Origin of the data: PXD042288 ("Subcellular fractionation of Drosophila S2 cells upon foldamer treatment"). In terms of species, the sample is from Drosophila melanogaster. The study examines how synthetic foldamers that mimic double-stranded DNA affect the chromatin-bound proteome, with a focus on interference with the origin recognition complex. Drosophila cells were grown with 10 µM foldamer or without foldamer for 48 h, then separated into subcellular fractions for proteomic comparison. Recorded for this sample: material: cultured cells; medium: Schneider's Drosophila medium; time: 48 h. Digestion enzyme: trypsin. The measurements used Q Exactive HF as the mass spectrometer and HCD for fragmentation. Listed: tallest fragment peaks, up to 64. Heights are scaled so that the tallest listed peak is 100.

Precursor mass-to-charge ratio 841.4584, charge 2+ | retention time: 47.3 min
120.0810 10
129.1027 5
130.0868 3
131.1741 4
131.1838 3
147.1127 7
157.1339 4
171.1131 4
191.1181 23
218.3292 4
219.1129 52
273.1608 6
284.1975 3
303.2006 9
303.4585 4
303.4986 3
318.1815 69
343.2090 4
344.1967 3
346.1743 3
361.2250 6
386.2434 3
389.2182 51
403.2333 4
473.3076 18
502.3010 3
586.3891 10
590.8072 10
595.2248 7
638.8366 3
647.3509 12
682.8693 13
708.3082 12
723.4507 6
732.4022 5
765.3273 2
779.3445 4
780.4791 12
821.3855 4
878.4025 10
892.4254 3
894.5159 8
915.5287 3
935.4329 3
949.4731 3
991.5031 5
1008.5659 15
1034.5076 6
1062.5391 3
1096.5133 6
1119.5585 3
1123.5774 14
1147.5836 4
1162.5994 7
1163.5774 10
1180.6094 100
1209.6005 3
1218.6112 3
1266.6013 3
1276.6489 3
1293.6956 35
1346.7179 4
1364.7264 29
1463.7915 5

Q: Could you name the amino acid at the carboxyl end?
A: K (lysine).

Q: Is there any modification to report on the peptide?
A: No.

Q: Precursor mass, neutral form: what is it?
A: The expression (m/z − 1.00728) × 2 evaluates to 1680.902 Da.

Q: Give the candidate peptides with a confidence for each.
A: AFVAIGDNNGHIGLGVK
Certainty: confident

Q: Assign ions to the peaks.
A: 120.0810 = imm F; 129.1027 = y1-H2O; 130.0868 = y1-NH3; 147.1127 = y1; 171.1131 = internal VA; 191.1181 = a2; 219.1129 = b2; 284.1975 = internal VAI; 303.2006 = y3; 318.1815 = b3; 361.2250 = a4; 389.2182 = b4; 473.3076 = y5; 502.3010 = b5; 586.3891 = y6; 590.8072 = y12^2; 638.8366 = y13-NH3^2; 647.3509 = y13^2; 682.8693 = y14^2; 723.4507 = y7; 732.4022 = y15^2; 780.4791 = y8; 894.5159 = y9; 1008.5659 = y10; 1096.5133 = b11; 1123.5774 = y11; 1162.5994 = y12-H2O; 1163.5774 = y12-NH3; 1180.6094 = y12; 1209.6005 = b12; 1276.6489 = y13-NH3; 1293.6956 = y13; 1346.7179 = y14-H2O; 1364.7264 = y14; 1463.7915 = y15

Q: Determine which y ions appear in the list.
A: y1, y3, y5, y6, y7, y8, y9, y10, y11, y12, y13, y14 and y15.

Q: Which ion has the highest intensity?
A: At m/z 1180.6094 the ion is y12, which denotes the last 12 residues (GDNNGHIGLGVK), charge 1+.

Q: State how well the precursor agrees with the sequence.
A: The calculated m/z equals 841.4547; accordingly, the error equals +4.5 ppm.